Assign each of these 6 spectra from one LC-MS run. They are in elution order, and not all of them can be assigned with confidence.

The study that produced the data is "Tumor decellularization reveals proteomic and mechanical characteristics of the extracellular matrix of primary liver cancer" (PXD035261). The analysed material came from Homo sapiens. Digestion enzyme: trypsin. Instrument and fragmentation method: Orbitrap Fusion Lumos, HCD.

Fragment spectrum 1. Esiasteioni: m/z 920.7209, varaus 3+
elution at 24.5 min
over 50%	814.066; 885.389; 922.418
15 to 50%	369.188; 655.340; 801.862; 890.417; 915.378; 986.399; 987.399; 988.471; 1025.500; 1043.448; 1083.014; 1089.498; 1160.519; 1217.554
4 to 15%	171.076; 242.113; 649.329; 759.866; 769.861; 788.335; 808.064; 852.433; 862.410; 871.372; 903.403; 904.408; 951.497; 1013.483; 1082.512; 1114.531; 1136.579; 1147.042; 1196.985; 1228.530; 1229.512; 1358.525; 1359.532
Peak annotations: y7 (788.34), y8 (885.39), y9 (1013.48), y10 (1114.53), b3 (369.19), b8 (871.37), b9 (986.40), b12 (1358.53), b9 iso1 (987.40), b12 iso1 (1359.53)
Peptide call: RPDGEGC(+57.02)VDENEC(+57.02)QTKPGIC(+57.02)EN(-17.03)GR
Estimated probability: 35%

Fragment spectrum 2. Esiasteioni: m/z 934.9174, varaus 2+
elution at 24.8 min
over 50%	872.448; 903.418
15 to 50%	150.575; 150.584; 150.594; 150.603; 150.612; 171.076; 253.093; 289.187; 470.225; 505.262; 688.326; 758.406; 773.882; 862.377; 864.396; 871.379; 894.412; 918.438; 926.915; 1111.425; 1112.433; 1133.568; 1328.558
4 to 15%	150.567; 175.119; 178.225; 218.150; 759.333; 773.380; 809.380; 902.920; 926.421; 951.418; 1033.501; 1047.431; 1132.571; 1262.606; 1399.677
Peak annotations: y2 (218.15), y3 (289.19), y5 (505.26), y8 (758.41), y9 (918.44), y11 (1132.57), b2 (253.09), b9 (1111.43), b9-CH4SO (1047.43), precursor-CH4SO++ (902.92), internal PGVTD (470.23)
Peptide call: HDAM(+15.99)HETLC(+57.02)PGVTDAAK
Estimated probability: 85%

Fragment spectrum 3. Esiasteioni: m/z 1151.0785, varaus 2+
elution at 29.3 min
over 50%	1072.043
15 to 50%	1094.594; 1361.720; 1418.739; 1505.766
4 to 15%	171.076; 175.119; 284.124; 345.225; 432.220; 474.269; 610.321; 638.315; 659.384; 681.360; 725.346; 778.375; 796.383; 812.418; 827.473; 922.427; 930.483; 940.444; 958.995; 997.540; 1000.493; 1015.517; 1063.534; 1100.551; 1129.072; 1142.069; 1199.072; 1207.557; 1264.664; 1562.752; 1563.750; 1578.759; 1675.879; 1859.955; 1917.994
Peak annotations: y1 (175.12), y3 (345.23), y4 (474.27), y6 (659.38), y8 (827.47), y10 (997.54), y11 (1094.59), y13 (1264.66), y14 (1361.72), y14++ (681.36), y15 (1418.74), y16 (1505.77), y18 (1675.88), y20 (1859.96), y20++ (930.48), y21++ (959.00), y22++ (1015.52), y23++ (1072.04), y24++ (1100.55), b9 (796.38), b11 (940.44), b14 (1207.56), y23-NH3++ (1063.53), b9-H2O (778.38), b11-H2O (922.43), precursor-H2O++ (1142.07), internal GP(+15.99) (171.08), internal GP(+15.99)P(+15.99) (284.12)
Peptide call: TGP(+15.99)P(+15.99)GPSGISGPP(+15.99)GPP(+15.99)GPAGKEGLR
Estimated probability: 75%

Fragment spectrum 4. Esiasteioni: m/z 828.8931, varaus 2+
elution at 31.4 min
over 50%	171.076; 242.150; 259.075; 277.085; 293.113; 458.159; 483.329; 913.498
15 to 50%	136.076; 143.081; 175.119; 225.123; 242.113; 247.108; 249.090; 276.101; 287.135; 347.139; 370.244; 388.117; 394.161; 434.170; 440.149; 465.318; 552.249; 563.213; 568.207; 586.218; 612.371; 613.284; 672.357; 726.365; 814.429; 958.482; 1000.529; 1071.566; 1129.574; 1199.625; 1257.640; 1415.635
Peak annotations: y3 (458.16), y4 (586.22), y12 (1415.64), b2 (242.15), b3 (370.24), b4 (483.33), b5 (612.37), b7 (814.43), b8 (913.50), b9 (1000.53), b10 (1071.57), b11 (1199.63), y2-H2O (293.11), y3-CH4SO (394.16), y3-H2O (440.15), y4-H2O (568.21), b2-NH3 (225.12), b4-H2O (465.32), internal M(+15.99)E-CO (249.09), internal M(+15.99)E-H2O (259.08), internal QM(+15.99) (276.10), internal M(+15.99)E (277.09), internal SAQ (287.14), internal AQM(+15.99) (347.14), internal SAQM(+15.99) (434.17), Y immonium (136.08)
Peptide call: IQKLESDVSAQM(+15.99)EY
Estimated probability: 99%

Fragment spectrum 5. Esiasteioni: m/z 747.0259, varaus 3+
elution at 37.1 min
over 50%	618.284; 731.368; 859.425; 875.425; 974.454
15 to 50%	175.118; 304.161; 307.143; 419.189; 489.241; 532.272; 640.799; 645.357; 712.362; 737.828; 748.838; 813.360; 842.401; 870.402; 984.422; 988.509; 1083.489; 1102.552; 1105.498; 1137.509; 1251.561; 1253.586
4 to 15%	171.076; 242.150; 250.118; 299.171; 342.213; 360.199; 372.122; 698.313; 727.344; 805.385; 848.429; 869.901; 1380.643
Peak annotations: y1 (175.12), y3 (360.20), y4 (489.24), y5 (618.28), y6 (731.37), y7 (859.43), y8 (974.45), y9 (1137.51), y10 (1251.56), b3 (342.21), b7 (712.36), b8 (875.43), b9 (988.51), b10 (1102.55), b12 (1380.64), y7-NH3 (842.40), internal QL (242.15)
Peptide call: KVNPDTGYINYDQLEENAR
Estimated probability: 99%

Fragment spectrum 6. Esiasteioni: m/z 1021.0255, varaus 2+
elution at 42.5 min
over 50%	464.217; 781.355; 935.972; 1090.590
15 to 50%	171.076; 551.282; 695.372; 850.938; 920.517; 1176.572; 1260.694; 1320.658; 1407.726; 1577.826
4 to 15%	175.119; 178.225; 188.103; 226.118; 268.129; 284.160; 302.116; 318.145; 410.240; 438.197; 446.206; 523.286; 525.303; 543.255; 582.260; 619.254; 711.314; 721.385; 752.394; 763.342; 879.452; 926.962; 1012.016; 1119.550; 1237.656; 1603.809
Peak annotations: y4 (464.22), y7 (781.36), y13 (1320.66), y16 (1603.81), y17++ (850.94), y18++ (879.45), y19++ (935.97), b3 (284.16), b6 (551.28), b8 (721.39), b12 (1090.59), b14 (1260.69), b17 (1577.83), y4-H2O (446.21), a6 (523.29), precursor-H2O++ (1012.02), internal P(+15.99)G (171.08), internal P(+15.99)GP (268.13), internal P(+15.99)GF (318.15), internal P(+15.99)GPP(+15.99)G (438.20)
Peptide call: GLP(+15.99)GPP(+15.99)GIKGP(+15.99)AGIP(+15.99)GFP(+15.99)GM(+15.99)K
Estimated probability: 35%
Could also be: GLP(+15.99)GP(+15.99)P(+15.99)GIKGPAGIP(+15.99)GFP(+15.99)GM(+15.99)K, 5%
Localization is not certain.